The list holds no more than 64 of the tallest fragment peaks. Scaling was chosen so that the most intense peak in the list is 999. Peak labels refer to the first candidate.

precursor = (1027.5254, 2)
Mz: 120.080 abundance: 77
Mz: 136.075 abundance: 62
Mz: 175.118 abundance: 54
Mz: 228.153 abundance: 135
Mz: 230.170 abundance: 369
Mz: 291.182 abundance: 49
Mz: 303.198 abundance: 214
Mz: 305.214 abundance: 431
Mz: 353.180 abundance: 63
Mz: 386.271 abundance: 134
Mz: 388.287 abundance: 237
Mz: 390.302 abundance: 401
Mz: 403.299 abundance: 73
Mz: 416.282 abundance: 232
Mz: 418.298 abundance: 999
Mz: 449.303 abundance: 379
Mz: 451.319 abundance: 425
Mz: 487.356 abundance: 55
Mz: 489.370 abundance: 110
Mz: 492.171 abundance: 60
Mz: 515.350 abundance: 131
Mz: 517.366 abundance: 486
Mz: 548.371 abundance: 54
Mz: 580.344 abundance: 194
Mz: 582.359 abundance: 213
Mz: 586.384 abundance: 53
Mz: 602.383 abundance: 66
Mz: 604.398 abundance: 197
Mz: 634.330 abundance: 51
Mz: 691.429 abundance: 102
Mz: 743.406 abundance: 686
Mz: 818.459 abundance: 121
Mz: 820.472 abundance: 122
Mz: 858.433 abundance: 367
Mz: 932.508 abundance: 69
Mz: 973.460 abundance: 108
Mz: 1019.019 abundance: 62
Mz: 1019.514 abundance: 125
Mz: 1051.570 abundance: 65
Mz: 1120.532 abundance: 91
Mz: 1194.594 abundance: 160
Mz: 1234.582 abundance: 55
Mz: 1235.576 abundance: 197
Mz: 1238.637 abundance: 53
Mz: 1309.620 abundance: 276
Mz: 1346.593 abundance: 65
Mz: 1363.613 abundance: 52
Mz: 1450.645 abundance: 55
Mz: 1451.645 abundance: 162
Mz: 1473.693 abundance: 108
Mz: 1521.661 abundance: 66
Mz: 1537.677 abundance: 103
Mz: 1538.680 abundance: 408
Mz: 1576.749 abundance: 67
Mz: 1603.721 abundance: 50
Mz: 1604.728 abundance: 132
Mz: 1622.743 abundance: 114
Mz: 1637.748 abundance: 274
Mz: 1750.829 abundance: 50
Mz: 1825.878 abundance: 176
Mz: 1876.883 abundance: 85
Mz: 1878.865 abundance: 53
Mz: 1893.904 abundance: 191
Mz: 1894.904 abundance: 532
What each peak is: -
First choice: none found
Measured neutral mass: 2053.036 Da

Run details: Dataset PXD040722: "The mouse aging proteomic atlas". The sample derives from Mus musculus. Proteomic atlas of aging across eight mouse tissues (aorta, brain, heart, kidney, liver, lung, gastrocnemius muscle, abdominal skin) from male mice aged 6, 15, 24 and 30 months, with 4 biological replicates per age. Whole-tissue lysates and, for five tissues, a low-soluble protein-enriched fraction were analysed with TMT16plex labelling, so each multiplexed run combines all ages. Experimental condition: strain: C57BL/6J; genotype: wild type; mixed in run: ages 6, 15, 24 and 30 months. Digested with trypsin. Source instrument: Orbitrap Fusion Lumos.